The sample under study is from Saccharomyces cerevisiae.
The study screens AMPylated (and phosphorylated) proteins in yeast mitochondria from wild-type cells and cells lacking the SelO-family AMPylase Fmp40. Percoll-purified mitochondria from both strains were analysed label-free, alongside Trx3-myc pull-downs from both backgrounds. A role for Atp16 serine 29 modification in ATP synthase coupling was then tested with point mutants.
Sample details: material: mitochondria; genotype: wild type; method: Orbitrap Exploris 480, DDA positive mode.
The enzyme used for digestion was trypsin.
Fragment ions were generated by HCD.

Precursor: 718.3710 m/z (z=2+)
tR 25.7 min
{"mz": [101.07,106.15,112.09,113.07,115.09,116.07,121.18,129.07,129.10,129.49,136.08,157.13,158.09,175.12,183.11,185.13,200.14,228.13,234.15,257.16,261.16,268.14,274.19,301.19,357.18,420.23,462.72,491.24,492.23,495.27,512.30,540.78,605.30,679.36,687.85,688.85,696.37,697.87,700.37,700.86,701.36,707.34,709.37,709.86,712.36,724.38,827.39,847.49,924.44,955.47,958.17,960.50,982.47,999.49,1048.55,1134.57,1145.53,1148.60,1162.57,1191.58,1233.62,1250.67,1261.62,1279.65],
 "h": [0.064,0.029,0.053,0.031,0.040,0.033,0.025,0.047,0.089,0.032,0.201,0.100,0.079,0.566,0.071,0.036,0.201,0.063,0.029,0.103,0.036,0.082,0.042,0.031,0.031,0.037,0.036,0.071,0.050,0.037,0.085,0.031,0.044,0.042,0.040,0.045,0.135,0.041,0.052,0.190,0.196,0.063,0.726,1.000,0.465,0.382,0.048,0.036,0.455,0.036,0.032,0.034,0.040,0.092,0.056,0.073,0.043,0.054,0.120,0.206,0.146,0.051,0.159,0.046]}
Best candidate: QVGARPDSSTYVR
Reliability: very strong
Mods: none
Elemental formula: C60H98N20O21
Mass error: +4.1 ppm
Bonds covered: 8 of 12
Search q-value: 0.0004
From protein: C-1-tetrahydrofolate synthase, mitochondrial (MIS1, P09440)
Neutral mass: 1434.727 Da
Termini: one end was not made by the enzyme
Residues whose order the peaks leave open: Q1-V2, G3-A4, S8-T10
Assigned peaks:
y1	175.12
y2	274.19
y6	712.36
y7	827.39
y8	924.44
y8^2	462.72
y9^2	540.78
b2	228.13
b5	512.30
b7	724.38
b10	999.49
b11	1162.57
b12	1261.62
y1-NH3	158.09
y3-NH3	420.23
y10-NH3	1134.57
y11-NH3	1191.58
b5-NH3	495.27
b7-NH3	707.34
b10-NH3	982.47
b10-H2O^2	491.24
b11-NH3	1145.53
a1	101.07
a2	200.14
a3	257.16
a12	1233.62
prec-H2O^2	709.37
prec-NH3^2	709.86
int GA	129.07
Imm-R-NH3	112.09
Imm-Y	136.08